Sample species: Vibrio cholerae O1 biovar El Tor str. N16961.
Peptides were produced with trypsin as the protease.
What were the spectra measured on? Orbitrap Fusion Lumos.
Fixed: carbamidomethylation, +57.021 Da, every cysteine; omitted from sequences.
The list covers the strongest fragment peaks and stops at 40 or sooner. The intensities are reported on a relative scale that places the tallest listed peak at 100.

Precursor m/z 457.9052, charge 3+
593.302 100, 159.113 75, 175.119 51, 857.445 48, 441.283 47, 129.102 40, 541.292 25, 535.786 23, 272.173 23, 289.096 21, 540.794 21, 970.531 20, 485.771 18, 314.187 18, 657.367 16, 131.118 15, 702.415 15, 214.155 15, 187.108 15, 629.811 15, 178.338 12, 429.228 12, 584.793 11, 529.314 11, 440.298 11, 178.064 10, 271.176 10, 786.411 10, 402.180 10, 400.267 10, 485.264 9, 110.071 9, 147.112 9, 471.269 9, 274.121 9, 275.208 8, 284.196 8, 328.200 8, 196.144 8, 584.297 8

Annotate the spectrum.
m/z 175.119: y1 +R
m/z 272.173: y2 +P
m/z 400.267: y3 +K
m/z 529.314: y4 +E
m/z 657.367: y5 +Q
m/z 786.411: y6 +E
m/z 857.445: y7 +A
m/z 429.228: y7^2
m/z 970.531: y8 +I
m/z 485.771: y8^2
m/z 629.811: y10^2 +CQ
m/z 274.121: b2 +IC
m/z 402.180: b3 +Q
m/z 540.794: y9-H2O^2
m/z 541.292: y9-NH3^2

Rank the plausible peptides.
ICQIAEQEKPR (99%)

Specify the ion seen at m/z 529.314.
Assignment for m/z 529.314: y4, i.e. the last 4 residues (EKPR), charge 1+.

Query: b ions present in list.
b2 and b3.